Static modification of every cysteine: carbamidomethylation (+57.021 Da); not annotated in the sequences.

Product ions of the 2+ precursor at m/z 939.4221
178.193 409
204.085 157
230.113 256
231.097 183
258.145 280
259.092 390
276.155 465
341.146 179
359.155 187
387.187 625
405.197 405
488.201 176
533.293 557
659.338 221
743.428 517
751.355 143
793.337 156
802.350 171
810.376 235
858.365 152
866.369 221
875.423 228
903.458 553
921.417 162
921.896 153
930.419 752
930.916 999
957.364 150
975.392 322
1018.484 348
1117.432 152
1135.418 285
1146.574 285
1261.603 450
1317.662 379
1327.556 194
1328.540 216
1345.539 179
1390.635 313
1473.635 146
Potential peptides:
  EETQEDKDCPIKEEK 0.99
Modifications: only the fixed ones
Chemical formula: C76H124N20O33S
Calculated monoisotopic mass: 1876.8360 Da
Error: -3.4 ppm
Explained intensity: 81%
Source protein: Tyrosine-protein phosphatase non-receptor type 1 (PTPN1, P18031)
Taxon: Homo sapiens
Annotated peaks: [(930.916, "p-NH3^2"), (930.419, "p-H2O^2"), (387.187, "y(3)-H2O"), (533.293, "y(4)"), (903.458, "y(7)"), (743.428, "y(6)"), (276.155, "y(2)"), (1261.603, "y(10)"), (405.197, "y(3)"), (259.092, "b(2)"), (1018.484, "y(8)"), (975.392, "b(8)"), (1390.635, "y(11)"), (1146.574, "y(9)"), (1135.418, "b(9)"), (258.145, "y(2)-H2O"), (230.113, "internal TQ"), (810.376, "y(13)^2"), (866.369, "b(14)^2"), (1328.540, "b(11)-NH3"), (1327.556, "b(11)-H2O"), (359.155, "internal ETQ"), (231.097, "a(2)"), (341.146, "internal ETQ-H2O"), (1345.539, "b(11)"), (488.201, "b(4)"), (793.337, "b(13)-NH3^2"), (957.364, "b(8)-H2O"), (1473.635, "b(12)")]

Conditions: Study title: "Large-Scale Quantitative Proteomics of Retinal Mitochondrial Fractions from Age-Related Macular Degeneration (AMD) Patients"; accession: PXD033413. Derived from Homo sapiens. Sample conditions: material: retinal pigment epithelium, organelle-enriched fraction; clinical group: no AMD (Minnesota Grading System stage 1). Digestion was done with trypsin. MS/MS acquired on Orbitrap Fusion Lumos.